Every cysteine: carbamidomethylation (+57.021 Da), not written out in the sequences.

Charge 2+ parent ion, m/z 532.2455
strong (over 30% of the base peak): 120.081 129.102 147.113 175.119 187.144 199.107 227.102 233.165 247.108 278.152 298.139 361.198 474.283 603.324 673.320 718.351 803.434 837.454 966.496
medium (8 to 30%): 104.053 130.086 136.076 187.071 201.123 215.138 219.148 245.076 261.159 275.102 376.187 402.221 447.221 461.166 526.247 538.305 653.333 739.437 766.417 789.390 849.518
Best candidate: (pyro)-QYADEIWR
P(correct): 0.99
Chemical formula: C49H66N12O15; Precursor mass error: -0.6 ppm; Explained intensity: 26%; Cleavages seen: 6 of 7; Neutral mass: 1062.476 Da; Order not fixed by the main ion series: Q1-Y2
Peak labels:
- Y immonium, 136.076
- y1, 175.119
- a2, 247.108
- b2, 275.102
- y2, 361.198
- b4, 461.166
- y3, 474.283
- y4, 603.324
- y5, 718.351
- y6, 789.390

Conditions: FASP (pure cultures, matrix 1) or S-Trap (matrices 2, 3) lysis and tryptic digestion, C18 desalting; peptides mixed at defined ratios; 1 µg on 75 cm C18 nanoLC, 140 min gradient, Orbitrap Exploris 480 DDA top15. The digestion used trypsin. Fragment spectra were generated by HCD and measured on Orbitrap Exploris 480.